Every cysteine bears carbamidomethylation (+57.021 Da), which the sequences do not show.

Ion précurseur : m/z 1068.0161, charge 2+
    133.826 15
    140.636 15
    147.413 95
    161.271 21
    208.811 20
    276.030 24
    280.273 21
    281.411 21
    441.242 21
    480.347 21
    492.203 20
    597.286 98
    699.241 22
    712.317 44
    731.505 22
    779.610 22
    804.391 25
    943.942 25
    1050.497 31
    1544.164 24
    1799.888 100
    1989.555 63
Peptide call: FTSPEELEEQRKQEEQK
Conf.: 0.60
Runners-up: -
Precursor neutral mass: 2134.018 Da
Ions assigned: 804.391: b7 | 943.942: y15++ | 1799.888: y14

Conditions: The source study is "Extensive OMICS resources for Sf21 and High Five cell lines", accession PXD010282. Species in the dataset: Spodoptera frugiperda and Trichoplusia ni. Conditions of this sample: strain: High Five; material: cells; extract: tryptic peptides, high pH reversed-phase prefractionated; method: MaxQuant Andromeda peak list, HCD FTMS. enzyme=trypsin. Fragment peaks have been charge-reduced to 1+ wherever their charge could be determined.